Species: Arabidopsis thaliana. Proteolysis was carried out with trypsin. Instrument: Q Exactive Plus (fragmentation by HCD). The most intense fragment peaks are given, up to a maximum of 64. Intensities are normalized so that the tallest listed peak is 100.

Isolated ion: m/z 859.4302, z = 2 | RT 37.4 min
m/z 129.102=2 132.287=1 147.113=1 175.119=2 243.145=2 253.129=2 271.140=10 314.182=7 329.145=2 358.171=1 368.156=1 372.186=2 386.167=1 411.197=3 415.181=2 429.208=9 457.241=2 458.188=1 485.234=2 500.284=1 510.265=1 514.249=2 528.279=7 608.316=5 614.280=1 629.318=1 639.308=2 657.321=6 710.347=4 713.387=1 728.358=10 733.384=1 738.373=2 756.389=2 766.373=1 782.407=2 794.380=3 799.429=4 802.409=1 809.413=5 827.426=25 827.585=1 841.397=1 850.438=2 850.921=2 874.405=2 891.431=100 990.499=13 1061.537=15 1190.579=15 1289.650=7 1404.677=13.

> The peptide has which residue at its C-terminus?
It is arginine (R).

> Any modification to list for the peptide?
Yes - a diglycine remnant of ubiquitin on K2.

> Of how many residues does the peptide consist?
It contains 15 residues.

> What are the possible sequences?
{"AK[+114.0429]DVEAVPGEGFQTR": "99%"}

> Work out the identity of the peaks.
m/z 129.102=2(?) 132.287=1(?) 147.113=1(?) 175.119=2(y_1) 243.145=2(?) 253.129=2(?) 271.140=10(?) 314.182=7(b_2) 329.145=2(?) 358.171=1(int(K[+114.0429]D)) 368.156=1(?) 372.186=2(?) 386.167=1(?) 411.197=3(b_3-18) 415.181=2(int(DVEA)) 429.208=9(b_3) 457.241=2(int(K[+114.0429]DV)) 458.188=1(?) 485.234=2(?) 500.284=1(a_4) 510.265=1(b_4-18) 514.249=2(?) 528.279=7(b_4) 608.316=5(y_5) 614.280=1(?) 629.318=1(?) 639.308=2(b_5-18) 657.321=6(b_5) 710.347=4(b_6-18) 713.387=1(?) 728.358=10(b_6) 733.384=1(?) 738.373=2(?) 756.389=2(?) 766.373=1(?) 782.407=2(?) 794.380=3(y_7) 799.429=4(a_7) 802.409=1(?) 809.413=5(b_7-18) 827.426=25(b_7) 827.585=1(?) 841.397=1(?) 850.438=2(?) 850.921=2(p-17^2) 874.405=2(y_8-17) 891.431=100(y_8) 990.499=13(y_9) 1061.537=15(y_10) 1190.579=15(y_11) 1289.650=7(y_12) 1404.677=13(y_13).

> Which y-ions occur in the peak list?
y1, y5, y7, y8, y9, y10, y11, y12 and y13.

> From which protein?
Aquaporin PIP2-1 (PIP2-1, P43286), residues 2 to 16 (other genes whose proteins hold it: 1).

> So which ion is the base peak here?
At m/z 891.431: y_8, corresponding to the last 8 residues (PGEGFQTR), charge 1+.

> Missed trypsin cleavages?
Missed cleavages: none.